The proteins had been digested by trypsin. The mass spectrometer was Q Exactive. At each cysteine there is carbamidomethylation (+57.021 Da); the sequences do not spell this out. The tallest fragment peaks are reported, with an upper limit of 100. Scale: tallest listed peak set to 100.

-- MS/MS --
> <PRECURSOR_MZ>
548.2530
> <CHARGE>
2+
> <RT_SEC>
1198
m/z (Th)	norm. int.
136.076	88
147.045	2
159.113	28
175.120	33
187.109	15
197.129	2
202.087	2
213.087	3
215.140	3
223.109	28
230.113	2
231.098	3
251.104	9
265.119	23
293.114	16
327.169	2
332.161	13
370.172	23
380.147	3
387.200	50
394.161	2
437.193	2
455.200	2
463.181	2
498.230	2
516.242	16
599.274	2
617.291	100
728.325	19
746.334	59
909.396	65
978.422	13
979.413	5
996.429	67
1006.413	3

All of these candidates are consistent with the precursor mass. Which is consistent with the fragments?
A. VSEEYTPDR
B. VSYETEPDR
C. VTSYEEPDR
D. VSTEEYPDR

B. Matched b and y ions by option: 6 for A, 9 for B, 4 for C and 6 for D.

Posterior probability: 99%
Matched peaks: 136.08 is immonium Y | 159.11 is a(2)+ | 175.12 is y(1)+ | 187.11 is b(2)+ | 213.09 is internal-PD | 223.11 is internal-SY-CO | 231.10 is internal-ET | 251.10 is internal-SY | 265.12 is internal-YE-CO | 293.11 is internal-YE | 332.16 is b(3)-H2O+ | 370.17 is y(3)-NH3+ | 380.15 is internal-SYE | 387.20 is y(3)+ | 394.16 is internal-YET | 455.20 is y(7)++ | 498.23 is y(4)-H2O+ | 516.24 is y(4)+ | 599.27 is y(5)-H2O+ | 617.29 is y(5)+ | 728.33 is y(6)-H2O+ | 746.33 is y(6)+ | 909.40 is y(7)+ | 978.42 is y(8)-H2O+ | 996.43 is y(8)+